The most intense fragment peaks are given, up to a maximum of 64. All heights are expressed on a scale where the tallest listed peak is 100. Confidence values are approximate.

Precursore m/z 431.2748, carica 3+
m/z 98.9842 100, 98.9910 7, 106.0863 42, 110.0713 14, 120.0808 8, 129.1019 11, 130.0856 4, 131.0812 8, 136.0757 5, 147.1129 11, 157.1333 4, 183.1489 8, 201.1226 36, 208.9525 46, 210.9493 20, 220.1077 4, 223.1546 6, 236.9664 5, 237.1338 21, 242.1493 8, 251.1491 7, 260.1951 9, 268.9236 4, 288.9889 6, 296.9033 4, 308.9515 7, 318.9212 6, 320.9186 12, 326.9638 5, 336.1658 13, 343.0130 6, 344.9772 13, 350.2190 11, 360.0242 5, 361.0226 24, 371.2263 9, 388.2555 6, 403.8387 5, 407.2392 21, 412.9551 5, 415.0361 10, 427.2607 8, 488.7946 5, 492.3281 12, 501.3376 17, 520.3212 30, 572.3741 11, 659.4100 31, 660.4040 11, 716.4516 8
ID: VHIGILSALQLK
Probability: 99%
Elemental formula: C60H106N16O15
Theoretical neutral mass: 1290.8024 Da
Share of listed intensity explained: 31%
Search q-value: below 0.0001
Organism: Bacillus atrophaeus
Neutral mass: 1290.803 Da
Order not shown by the fragments: V1-H2
Peak annotations:
- y1 +K, 147.1129
- y2 +L, 260.1951
- y3 +Q, 388.2555
- y4 +L, 501.3376
- y5 +A, 572.3741
- y6 +S, 659.4100
- b2 +VH, 237.1338
- b3 +I, 350.2190
- b4 +G, 407.2392
- b5 +I, 520.3212
- y1-H2O, 129.1019
- y1-NH3, 130.0856
- y3-NH3, 371.2263
- a5, 492.3281
- imm(H), 110.0713

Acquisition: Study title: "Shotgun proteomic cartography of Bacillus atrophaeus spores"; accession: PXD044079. The sample analysed here came from Bacillus atrophaeus ATCC 9372. Sample conditions: strain: ATCC 9372; material: spores; extract: SDS-PAGE single band, trypsin digest. enzyme=trypsin. The measurements were made on Q Exactive HF.